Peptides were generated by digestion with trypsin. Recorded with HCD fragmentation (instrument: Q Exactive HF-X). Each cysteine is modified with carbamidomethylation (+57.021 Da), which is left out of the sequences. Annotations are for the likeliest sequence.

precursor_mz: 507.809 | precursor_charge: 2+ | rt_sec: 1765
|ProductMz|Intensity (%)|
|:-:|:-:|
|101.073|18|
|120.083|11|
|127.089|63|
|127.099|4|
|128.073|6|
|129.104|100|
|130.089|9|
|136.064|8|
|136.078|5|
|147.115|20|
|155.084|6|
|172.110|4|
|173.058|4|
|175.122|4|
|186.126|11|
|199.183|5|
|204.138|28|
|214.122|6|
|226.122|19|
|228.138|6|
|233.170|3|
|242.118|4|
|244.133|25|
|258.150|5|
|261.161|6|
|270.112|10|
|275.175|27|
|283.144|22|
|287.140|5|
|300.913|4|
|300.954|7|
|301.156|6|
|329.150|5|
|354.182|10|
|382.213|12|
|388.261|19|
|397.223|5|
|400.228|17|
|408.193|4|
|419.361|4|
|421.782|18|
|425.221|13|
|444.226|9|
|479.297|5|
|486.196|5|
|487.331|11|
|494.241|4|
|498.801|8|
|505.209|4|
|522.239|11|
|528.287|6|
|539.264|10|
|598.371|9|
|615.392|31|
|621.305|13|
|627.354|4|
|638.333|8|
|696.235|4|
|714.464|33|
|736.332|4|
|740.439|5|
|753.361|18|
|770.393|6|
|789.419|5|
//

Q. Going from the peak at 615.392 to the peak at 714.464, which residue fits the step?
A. With a residue mass of 99.068, valine (V) matches the gap of 99.072.

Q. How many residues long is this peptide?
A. 10 amino acid residues.

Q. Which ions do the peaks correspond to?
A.
mz,ion
101.073,imm Q
129.104,y(1)-H2O
130.089,y(1)-NH3
147.115,y(1)
173.058,b(2)
186.126,y(2)-H2O
204.138,y(2)
258.150,y(3)-NH3
275.175,y(3)
283.144,b(3)-H2O
301.156,b(3)
382.213,b(4)-H2O
388.261,y(4)
400.228,b(4)
421.782,y(8)++
479.297,y(9)++
487.331,y(5)
498.801,precursor-H2O++
528.287,b(5)
615.392,y(6)
627.354,b(6)
714.464,y(7)
740.439,b(7)

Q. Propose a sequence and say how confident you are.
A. GDKVQVLAGK, 0.99

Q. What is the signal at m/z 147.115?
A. The peak at m/z 147.115 belongs to y(1), i.e. the last residue (K), charge 1+.